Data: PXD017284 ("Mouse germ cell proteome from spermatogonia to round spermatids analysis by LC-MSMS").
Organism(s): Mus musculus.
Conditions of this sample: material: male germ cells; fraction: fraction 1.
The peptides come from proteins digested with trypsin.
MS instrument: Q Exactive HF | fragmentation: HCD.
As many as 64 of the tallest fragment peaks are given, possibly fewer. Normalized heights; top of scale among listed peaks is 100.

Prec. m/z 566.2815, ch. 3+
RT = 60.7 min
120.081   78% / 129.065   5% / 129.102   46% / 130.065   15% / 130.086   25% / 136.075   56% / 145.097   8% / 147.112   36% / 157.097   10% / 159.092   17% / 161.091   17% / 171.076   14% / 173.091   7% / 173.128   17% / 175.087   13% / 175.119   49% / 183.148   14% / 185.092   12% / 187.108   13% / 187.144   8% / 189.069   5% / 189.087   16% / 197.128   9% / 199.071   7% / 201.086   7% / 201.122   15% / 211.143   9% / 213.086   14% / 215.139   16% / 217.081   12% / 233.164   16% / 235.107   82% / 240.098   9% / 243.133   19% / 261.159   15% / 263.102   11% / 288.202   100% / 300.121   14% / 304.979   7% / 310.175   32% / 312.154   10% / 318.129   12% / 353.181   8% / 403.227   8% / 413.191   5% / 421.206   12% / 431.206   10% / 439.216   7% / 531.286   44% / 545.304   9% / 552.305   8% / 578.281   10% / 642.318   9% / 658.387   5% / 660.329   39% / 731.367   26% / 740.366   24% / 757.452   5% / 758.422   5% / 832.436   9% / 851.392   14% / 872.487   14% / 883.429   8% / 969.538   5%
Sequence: TSEIFLSSTAEGADLR, 0.99
Calculated mass: 1695.8315 Da
Bonds covered: 9 of 15
Observed mass: 1695.823 Da
Order not shown by the fragments: T1-S2, I4-F5, L6-T9, G12-A13
Assigned peaks: 175.12 -> y1, 288.20 -> y2, 403.23 -> y3, 531.29 -> y5, 660.33 -> y6, 731.37 -> y7, 189.09 -> b2, 318.13 -> b3, 578.28 -> b5, 642.32 -> y6-18, 171.08 -> b2-18, 300.12 -> b3-18, 161.09 -> a2, 120.08 -> immonium F